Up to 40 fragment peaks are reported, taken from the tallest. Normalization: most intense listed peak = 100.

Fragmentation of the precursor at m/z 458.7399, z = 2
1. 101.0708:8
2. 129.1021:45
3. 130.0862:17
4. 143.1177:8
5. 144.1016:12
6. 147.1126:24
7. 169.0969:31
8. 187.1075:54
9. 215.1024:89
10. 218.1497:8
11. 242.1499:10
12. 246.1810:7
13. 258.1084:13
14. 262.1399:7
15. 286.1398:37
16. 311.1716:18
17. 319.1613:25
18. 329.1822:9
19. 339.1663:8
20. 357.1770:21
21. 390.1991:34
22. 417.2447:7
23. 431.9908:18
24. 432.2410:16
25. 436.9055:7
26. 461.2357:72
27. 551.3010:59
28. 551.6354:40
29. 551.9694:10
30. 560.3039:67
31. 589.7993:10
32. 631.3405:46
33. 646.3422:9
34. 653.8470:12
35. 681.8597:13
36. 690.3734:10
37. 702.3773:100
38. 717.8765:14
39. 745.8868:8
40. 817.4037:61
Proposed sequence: VDAAVAAGDK (confident)
Mods: none
Theoretical neutral mass: 915.4662 Da
Precursor error: -1.0 ppm
Matched intensity: 69%
Bond coverage: 9 of 9
Source protein: Small ribosomal subunit protein bS20 (rpsT, A0A3E2VD97)
Residues: 35-44
Species: Enterocloster citroniae
Order taken from the database: none
Matched peaks:
129.1021,y1-H2O
130.0862,y1-NH3
147.1126,y1
187.1075,a2
215.1024,b2
242.1499,AAV internal
258.1084,DAA internal
262.1399,y2
286.1398,b3
319.1613,y3
329.1822,a4
339.1663,b4-H2O
357.1770,b4
390.1991,y4
461.2357,y5
560.3039,y6
631.3405,y7
702.3773,y8
817.4037,y9

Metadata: Sample conditions: material: cell lysate; treatment: vehicle (DMSO); time: 4 h. The peptides result from digestion with trypsin. MS instrument: Orbitrap Fusion.